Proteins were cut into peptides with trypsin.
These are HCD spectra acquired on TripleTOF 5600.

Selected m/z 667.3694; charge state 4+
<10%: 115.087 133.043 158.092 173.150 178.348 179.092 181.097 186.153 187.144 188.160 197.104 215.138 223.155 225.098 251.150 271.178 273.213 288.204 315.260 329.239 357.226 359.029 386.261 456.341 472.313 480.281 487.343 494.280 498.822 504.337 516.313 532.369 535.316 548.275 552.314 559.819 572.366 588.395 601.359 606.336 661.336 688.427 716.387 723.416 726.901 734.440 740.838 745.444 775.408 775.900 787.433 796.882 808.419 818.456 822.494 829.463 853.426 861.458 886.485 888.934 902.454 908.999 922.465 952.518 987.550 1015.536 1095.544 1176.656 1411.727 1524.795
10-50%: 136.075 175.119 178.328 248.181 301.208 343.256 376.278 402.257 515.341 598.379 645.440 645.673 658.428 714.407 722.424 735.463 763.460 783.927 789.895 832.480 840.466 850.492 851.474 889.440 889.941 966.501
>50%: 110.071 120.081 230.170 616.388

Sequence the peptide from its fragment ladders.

Converting the precursor at m/z 667.3694 (4+) to neutral mass gives 2665.448 Da.

Here is the y series, read from the C-terminus and starting from water plus a proton (19.018):
y1 175.119: +156.101 = R
y2 288.204: +113.085 = L/I
y4 552.314: +264.110 = a gap, perhaps T + Y
y6 722.424: +170.110 = a gap, perhaps A + V, or G + L/I
y7 851.474: +129.050 = E
y8 966.501: +115.027 = D
y9 1095.544: +129.043 = E
The gap from the last y ion to the whole peptide (MH+) is 1570.91, which corresponds to an open gap

b-ion series, N-terminus onward, starting at 1.007 (a proton):
b1 301.208: +300.201 = A with the terminal +229.16
b2 402.257: +101.049 = T
b3 515.341: +113.084 = L/I
b4 616.388: +101.047 = T
b5 763.460: +147.072 = F
b6 850.492: +87.032 = S
b7 987.550: +137.058 = H

Joining the ladders at b 987.550 and y 1095.544: 584.37 = an open gap

Together the steps give (+229.16)-ATLTFSH[gap 584.37]EDE[gap 170.110][gap 264.110]LR, with each open stretch written as its mass. I and L are not distinguished.

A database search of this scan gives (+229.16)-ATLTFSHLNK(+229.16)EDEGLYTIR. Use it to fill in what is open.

584.37: LNK(+229.16), 584.385 by calculation
170.110: GL, 170.106 by calculation
264.110: YT, 264.111 by calculation
Whole peptide: calculated 2665.448 Da, measured 2665.448.

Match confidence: 99%
Peak labels: y1 at 175.119, y2 at 288.204, y4 at 552.314, y6 at 722.424, y7 at 851.474, y8 at 966.501, y9 at 1095.544, y9(2+) at 548.275, y10(2+) at 726.901, y11(2+) at 783.927, y12(2+) at 840.466, y13(2+) at 908.999, y13(3+) at 606.336, y14(2+) at 952.518, b1 at 301.208, b2 at 402.257, b3 at 515.341, b4 at 616.388, b5 at 763.460, b6 at 850.492, b7 at 987.550, b7(2+) at 494.280, y1-NH3 at 158.092, y2-NH3 at 271.178, y11-NH3(2+) at 775.408, b4-H2O at 598.379, b5-H2O at 745.444, b6-H2O at 832.480, a1 at 273.213, a3 at 487.343, a4 at 588.395, a5 at 735.463, a6 at 822.494, internal TL-CO at 187.144, internal SH-CO at 197.104, internal TL at 215.138, internal HL-CO at 223.155, internal SH at 225.098, internal HL at 251.150, internal NK(+229.16) at 472.313, internal NK(+229.16)ED at 716.387, Imm-H at 110.071, Imm-F at 120.081, Imm-Y at 136.075, intact tag at 230.170